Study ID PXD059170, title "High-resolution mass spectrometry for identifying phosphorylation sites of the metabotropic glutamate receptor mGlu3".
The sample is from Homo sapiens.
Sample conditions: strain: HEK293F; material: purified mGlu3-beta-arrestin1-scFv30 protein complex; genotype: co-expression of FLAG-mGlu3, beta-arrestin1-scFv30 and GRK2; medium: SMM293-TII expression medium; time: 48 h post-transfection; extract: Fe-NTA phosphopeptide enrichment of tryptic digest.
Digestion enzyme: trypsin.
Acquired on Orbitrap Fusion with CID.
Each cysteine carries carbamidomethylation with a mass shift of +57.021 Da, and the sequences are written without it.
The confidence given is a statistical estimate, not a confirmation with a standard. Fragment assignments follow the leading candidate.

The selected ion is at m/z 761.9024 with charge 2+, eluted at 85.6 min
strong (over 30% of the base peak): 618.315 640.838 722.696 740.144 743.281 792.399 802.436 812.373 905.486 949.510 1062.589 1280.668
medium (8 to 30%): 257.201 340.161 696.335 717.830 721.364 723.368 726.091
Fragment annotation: y5 at 618.315, y7 at 802.436, y8 at 949.510, y9 at 1062.589, y11 at 1280.668, y11 2+ at 640.838, b6 at 721.364, b7 at 792.399, b8 at 905.486
Peptide: LEAM[+15.9949]LFAIDEINK, probability 99%
Mods: oxidation on M4
Chemical formula: C68H111N15O22S
Calculated monoisotopic mass: 1521.7749 Da
Error: +10.1 ppm
Share of listed intensity explained: 60%
Bonds covered: 6 of 12
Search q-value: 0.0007
Observed mass: 1521.790 Da
Order taken from the database: L1-E2, A3-M4, D9-K13